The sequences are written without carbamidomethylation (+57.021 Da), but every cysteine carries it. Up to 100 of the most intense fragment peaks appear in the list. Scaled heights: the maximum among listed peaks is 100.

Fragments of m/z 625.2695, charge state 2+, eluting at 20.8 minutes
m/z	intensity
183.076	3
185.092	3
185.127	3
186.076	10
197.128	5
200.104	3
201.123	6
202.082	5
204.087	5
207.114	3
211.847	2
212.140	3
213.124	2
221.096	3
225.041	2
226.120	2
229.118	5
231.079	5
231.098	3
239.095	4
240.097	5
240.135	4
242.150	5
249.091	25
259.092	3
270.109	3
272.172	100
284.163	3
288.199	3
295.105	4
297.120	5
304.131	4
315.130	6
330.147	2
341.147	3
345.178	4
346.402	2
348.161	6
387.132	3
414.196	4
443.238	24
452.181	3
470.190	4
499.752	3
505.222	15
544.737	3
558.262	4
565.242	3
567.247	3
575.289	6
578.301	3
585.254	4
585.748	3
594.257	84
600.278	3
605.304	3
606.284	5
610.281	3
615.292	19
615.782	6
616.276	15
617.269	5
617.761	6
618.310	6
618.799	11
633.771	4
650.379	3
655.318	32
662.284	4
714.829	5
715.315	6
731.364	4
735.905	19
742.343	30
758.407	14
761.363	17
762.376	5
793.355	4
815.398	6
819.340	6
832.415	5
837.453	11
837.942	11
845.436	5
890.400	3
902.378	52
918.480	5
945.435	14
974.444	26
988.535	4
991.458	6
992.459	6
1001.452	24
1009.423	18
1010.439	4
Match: M(+15.99)TVCSPDGPGGR
Certainty: near certain, 99%
Mods: oxidation on M1; Formula: C48H80N16O19S2; Calculated mass: 1248.5227 Da; Mass error: +1.4 ppm; Share of listed intensity explained: 27%; Backbone bonds with an ion: 6 of 11; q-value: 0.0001; Species: Homo sapiens; Stretches of unproven order: M1-T2, G8-R12
Peak assignments: {"443.24": "y5", "558.26": "y6", "655.32": "y7", "742.34": "y8", "902.38": "y9", "1001.45": "y10", "249.09": "b2", "348.16": "b3", "185.09": "b2-CH4SO", "231.08": "b2-H2O", "284.16": "b3-CH4SO", "330.15": "b3-H2O", "221.10": "a2", "616.28": "parent-H2O 2+", "270.11": "internal-PDG"}

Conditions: Sample source (organism): Homo sapiens. The sample: health: colorectal cancer. The proteins underwent trypsin digestion. MS/MS on Q Exactive, fragmentation by HCD.